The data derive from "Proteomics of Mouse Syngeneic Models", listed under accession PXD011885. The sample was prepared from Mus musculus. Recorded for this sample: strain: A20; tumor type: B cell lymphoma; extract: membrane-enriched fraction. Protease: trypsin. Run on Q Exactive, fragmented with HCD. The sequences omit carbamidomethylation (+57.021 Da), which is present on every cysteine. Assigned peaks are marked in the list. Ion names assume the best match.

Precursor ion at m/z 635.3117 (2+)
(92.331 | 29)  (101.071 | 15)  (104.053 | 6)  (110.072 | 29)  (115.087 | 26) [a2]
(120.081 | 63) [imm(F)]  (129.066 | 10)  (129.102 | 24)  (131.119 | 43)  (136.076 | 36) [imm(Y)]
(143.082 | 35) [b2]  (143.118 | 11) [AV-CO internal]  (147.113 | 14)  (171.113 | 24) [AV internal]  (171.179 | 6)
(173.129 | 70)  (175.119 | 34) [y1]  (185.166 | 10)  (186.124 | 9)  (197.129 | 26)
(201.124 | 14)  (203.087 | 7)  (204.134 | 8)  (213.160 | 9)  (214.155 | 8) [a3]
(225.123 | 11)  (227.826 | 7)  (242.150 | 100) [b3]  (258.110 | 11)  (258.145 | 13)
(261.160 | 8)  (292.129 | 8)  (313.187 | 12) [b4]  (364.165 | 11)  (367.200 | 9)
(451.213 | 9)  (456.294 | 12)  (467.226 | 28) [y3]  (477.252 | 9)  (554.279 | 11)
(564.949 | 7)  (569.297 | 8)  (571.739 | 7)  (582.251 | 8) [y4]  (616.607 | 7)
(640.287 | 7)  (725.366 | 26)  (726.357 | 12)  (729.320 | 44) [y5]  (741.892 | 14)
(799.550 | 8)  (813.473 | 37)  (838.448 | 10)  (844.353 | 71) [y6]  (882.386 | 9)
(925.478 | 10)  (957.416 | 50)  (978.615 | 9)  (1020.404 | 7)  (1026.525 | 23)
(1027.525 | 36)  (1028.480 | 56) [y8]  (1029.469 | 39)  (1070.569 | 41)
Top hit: AAVALDFDYER
Assignment confidence: very high
Modified residues: none; Elemental formula: C57H84N14O19; Calculated mass: 1268.6037 Da; Matched intensity: 41%; Protein match: Sortilin-related receptor (Sorl1, O88307); Residues: 789-799; Species: Mus musculus; Measured neutral mass: 1268.609 Da
Likely also present: IQTSITFLCGK/2 at m/z 634.34, with 147.11 is y1, 204.13 is y2, 364.17 is y3, 477.25 is y4, 725.37 is y6, 838.45 is y7, 925.48 is y8, 1026.53 is y9